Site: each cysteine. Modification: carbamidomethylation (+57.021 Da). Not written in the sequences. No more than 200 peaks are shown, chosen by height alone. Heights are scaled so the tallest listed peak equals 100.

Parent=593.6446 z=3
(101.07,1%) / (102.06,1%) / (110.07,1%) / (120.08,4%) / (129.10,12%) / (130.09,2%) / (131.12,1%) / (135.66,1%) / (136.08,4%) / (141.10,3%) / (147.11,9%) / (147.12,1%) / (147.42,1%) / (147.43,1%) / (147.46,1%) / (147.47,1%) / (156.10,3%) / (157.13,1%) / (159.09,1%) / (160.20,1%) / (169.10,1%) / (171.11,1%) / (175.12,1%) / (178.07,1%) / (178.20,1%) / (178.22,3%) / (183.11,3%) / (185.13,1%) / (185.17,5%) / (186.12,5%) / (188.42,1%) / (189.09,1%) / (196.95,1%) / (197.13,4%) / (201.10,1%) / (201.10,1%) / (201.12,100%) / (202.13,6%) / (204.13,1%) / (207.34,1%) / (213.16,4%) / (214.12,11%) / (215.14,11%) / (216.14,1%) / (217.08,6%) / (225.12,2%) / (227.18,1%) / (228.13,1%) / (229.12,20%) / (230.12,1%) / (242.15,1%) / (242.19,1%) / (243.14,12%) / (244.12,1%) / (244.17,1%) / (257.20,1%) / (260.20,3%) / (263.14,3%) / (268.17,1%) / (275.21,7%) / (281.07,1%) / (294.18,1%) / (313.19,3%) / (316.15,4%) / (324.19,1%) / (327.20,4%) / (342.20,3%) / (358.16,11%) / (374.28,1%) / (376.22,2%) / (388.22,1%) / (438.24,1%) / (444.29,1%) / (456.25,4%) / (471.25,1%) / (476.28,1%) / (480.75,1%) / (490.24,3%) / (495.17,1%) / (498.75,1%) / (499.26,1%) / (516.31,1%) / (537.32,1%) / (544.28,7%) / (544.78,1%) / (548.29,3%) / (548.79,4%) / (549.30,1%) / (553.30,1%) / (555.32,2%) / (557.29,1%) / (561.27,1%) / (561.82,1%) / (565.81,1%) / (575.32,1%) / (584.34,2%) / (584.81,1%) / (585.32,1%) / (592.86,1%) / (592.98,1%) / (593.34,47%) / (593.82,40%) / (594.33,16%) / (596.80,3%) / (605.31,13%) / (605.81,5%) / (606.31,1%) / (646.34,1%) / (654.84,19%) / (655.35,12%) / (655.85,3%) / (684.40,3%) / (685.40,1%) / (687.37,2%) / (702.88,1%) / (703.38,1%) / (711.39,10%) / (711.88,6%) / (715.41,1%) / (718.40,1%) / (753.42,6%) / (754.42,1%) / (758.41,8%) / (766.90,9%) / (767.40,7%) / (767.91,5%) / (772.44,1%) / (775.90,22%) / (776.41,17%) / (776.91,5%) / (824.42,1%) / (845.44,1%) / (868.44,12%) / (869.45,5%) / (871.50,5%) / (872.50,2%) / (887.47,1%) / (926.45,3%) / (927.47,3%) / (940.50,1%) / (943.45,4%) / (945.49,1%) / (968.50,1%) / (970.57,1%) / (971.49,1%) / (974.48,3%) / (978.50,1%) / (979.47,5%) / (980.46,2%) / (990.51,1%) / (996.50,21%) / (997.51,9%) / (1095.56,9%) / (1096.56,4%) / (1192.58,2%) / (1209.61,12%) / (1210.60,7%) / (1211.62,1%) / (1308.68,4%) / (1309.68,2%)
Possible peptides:
1. DIEIVNVQDSEYVKK (prob. 99%)
Modified residues: none
Chemical formula: C78H127N19O28
Theoretical neutral mass: 1777.9098 Da
Explained intensity: 69%
Bonds covered: 11 of 14
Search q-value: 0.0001
Precursor neutral mass: 1777.912 Da
Marked peaks: a2+ at 201.12 | y13++ at 775.90 | y8+ at 996.50 | b2+ at 229.12 | y11++ at 654.84 | y13++ M+1 at 776.41 | y10++ at 605.31 | internal IE at 243.14 | y11++ M+1 at 655.35 | y7+ at 868.44 | y10+ at 1209.61 | y1-H2O+ at 129.10 | internal IE-CO at 215.14 | internal VN at 214.12 | b3+ at 358.16 | y12++ at 711.39 | y8+ M+1 at 997.51 | y1+ at 147.11 | y9+ at 1095.56 | y13-H2O++ at 766.90 | y13-H2O++ M+1 at 767.40 | y10+ M+1 at 1210.60 | y2+ at 275.21 | y6+ at 753.42 | a2+ M+1 at 202.13 | y12++ M+1 at 711.88 | internal SE at 217.08 | y10++ M+1 at 605.81 | internal IV-CO at 185.17 | y7+ M+1 at 869.45 | internal VN-CO at 186.12 | y13++ M+2 at 776.91 | y8-NH3+ at 979.47 | y13-H2O++ M+2 at 767.91 | y9+ M+1 at 1096.56 | internal IV at 213.16 | internal EIVN at 456.25 | y11+ at 1308.68 | y9++ M+1 at 548.79 | internal IVN at 327.20 | immonium Y at 136.08 | y9++ at 548.29 | y8-NH3++ at 490.24 | y10-NH3++ at 596.80 | internal EIV at 342.20 | internal VNV at 313.19 | y11++ M+2 at 655.85 | internal YV at 263.14 | y11+ M+1 at 1309.68 | y1-NH3+ at 130.09 | y10-NH3+ at 1192.58 | internal IE-H2O at 225.12 | y10++ M+2 at 606.31 | immonium Q at 101.07 | internal EIV-H2O at 324.19 | y3+ at 374.28 | b4+ at 471.25 | b2+ M+1 at 230.12 | immonium E at 102.06 | internal VQ at 228.13 | y11-NH3++ at 646.34 | y9++ M+2 at 549.30 | y10+ M+2 at 1211.62 | internal SE-CO at 189.09 | y8-H2O+ at 978.50 | y12-NH3++ at 702.88 | internal IE-CO M+1 at 216.14 | y8++ at 498.75 | internal DSEY at 495.17 | y6+ M+1 at 754.42 | y12-NH3++ M+1 at 703.38 | y2-H2O+ at 257.20

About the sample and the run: Recorded for this sample: run type: standard; material: synthetic tryptic peptide pool. Tandem mass spectra were obtained on Orbitrap Fusion ETD by means of HCD fragmentation. Origin: chemical peptide synthesis.